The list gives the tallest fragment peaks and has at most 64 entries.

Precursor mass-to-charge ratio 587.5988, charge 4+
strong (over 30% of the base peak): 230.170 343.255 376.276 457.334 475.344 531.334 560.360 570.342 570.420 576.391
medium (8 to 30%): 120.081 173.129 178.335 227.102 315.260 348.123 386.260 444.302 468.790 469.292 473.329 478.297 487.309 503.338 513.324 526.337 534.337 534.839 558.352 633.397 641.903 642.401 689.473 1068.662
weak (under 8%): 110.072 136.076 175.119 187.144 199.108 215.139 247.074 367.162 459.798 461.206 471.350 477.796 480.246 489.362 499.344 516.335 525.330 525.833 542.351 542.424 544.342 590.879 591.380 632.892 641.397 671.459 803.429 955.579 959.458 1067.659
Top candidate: VK[TMT6plex]IPEGTILTMDMLTVK[TMT6plex], probability 99%
Mods: a TMT 6/10/11-plex tag on K2 and a TMT 6/10/11-plex tag on K17; Molecular formula: C100[13C]8H189N21[15N]2O29S2; Calculated mass: 2346.3672 Da; Precursor error: -0.5 ppm; Matched intensity: 47%; Cleavages seen: 10 of 16; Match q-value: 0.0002; Protein: N-acetylneuraminate-9-phosphate synthase (NANS, Q9NR45); Position in protein: 299-315; Species: Homo sapiens; Precursor neutral mass: 2346.366 Da; Order taken from the database: V1-K2, P4-T7, M11-M13
Peak labels:
m/z 230.170: whole tag
m/z 348.123: int. TMD
m/z 376.276: y1
m/z 457.334: b2
m/z 461.206: int. LTMD
m/z 468.790: b7-18(2+)
m/z 475.344: y2
m/z 477.796: b7(2+)
m/z 525.330: b8-18(2+)
m/z 525.833: b8-18(2+) M+1
m/z 526.337: b8-18(2+) M+2
m/z 534.337: b8(2+)
m/z 542.424: a3
m/z 570.420: b3
m/z 576.391: y3
m/z 590.879: b9(2+)
m/z 591.380: b9(2+) M+1
m/z 632.892: b10-17(2+)
m/z 633.397: b10-17(2+) M+1
m/z 641.397: b10(2+)
m/z 641.903: b10(2+) M+1
m/z 642.401: b10(2+) M+2
m/z 671.459: y4-18
m/z 689.473: y4
m/z 1067.659: b8
m/z 1068.662: b8 M+1

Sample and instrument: This one is from Homo sapiens. Experimental condition: material: cultured cells. Digestion protease: trypsin. Setup: Orbitrap Fusion Lumos, HCD.